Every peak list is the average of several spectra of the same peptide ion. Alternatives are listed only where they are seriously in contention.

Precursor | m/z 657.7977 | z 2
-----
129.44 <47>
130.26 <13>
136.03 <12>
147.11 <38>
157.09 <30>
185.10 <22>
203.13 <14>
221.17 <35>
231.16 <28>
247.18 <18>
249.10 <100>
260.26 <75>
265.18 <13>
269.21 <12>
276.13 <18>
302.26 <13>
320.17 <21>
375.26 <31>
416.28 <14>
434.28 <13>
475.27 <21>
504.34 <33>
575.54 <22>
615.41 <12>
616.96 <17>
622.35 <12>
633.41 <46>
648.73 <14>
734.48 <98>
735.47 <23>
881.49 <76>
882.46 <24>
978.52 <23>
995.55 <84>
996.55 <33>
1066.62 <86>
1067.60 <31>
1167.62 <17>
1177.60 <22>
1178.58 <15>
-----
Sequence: M[+15.9949]TANFTEEDLK (prob. 0.99)
PTMs: oxidation on M1 | Chemical formula: C55H87N13O22S | Backbone bonds with an ion: 10 of 10 | Residues whose order the peaks leave open: none
Fragment ions: 147.11 = y(1) | 260.26 = y(2) | 375.26 = y(3) | 504.34 = y(4) | 633.41 = y(5) | 734.48 = y(6) | 881.49 = y(7) | 995.55 = y(8) | 1066.62 = y(9) | 1167.62 = y(10) | 249.10 = b(2) | 320.17 = b(3) | 434.28 = b(4) | 615.41 = y(5)-18 | 978.52 = y(8)-17 | 575.54 = y(10)-18^2+ | 231.16 = b(2)-18 | 302.26 = b(3)-18 | 416.28 = b(4)-18 | 221.17 = a(2) | 648.73 = precursor-18^2+ | 735.47 = y(6) isotope | 882.46 = y(7) isotope | 996.55 = y(8) isotope | 1067.60 = y(9) isotope

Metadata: The sample analysed here came from Zea mays. Acquired with HCD fragmentation. Fragments were measured at unit resolution, so match them within 0.5 m/z.